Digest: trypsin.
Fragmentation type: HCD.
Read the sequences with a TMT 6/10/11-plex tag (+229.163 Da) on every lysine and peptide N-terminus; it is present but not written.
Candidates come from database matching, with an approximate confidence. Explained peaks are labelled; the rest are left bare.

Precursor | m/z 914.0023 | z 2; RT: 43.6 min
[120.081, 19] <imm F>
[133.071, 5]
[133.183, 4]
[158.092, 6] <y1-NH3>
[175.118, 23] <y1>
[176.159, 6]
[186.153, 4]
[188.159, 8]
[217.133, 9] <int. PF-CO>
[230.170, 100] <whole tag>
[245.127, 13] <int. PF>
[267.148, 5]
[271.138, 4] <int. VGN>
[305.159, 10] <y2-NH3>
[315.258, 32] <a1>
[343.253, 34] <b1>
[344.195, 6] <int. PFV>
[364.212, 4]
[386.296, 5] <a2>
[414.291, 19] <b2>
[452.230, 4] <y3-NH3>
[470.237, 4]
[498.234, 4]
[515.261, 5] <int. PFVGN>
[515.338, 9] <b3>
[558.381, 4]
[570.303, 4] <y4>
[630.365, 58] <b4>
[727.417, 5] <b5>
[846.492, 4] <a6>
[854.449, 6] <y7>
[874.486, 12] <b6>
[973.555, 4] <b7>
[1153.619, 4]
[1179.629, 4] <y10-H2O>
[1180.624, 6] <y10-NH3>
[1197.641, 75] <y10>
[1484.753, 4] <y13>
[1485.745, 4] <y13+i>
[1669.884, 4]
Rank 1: IATDPFVGNLTFFR (good)
Chemical formula: C84[13C]4H132N19[15N]O22 | Theoretical neutral mass: 1825.9930 Da | Matched intensity: 90% | Backbone bonds with an ion: 9 of 13 | Neutral mass: 1825.990 Da | Residues the ladder does not order: G8-L10, T11-F13